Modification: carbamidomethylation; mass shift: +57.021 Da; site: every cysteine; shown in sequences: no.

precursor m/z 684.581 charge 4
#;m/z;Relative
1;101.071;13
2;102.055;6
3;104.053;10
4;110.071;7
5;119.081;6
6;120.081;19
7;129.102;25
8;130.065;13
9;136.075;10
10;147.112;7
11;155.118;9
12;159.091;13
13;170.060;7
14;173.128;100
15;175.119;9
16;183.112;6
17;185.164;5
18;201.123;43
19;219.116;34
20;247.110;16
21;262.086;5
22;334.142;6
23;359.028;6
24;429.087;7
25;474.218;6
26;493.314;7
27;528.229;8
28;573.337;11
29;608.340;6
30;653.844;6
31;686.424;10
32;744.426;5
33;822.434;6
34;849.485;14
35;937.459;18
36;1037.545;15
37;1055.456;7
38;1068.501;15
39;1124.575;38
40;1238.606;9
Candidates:
1) TVLSANADHM(+15.99)AQIEGLMDDVDFKAK, probability 90%
Calculated mass: 2734.2942 Da
Share of listed intensity explained: 53%
Backbone bonds with an ion: 8 of 24
Species: Homo sapiens
What each peak is: 147.11: y1 | 493.31: y4 | 608.34: y5 | 822.43: y7 | 937.46: y8 | 1068.50: y9 | 1238.61: y11 | 201.12: b2 | 129.10: y1-H2O | 183.11: b2-H2O | 173.13: a2 | 101.07: imm(Q) | 102.06: imm(E) | 104.05: imm(M) | 110.07: imm(H) | 120.08: imm(F)

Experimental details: Sample source (organism): Homo sapiens. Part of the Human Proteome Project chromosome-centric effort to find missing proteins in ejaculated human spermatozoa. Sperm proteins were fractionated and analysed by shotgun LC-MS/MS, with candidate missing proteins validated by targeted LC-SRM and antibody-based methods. Digestion enzyme: trypsin. MS2 fragmentation method: HCD.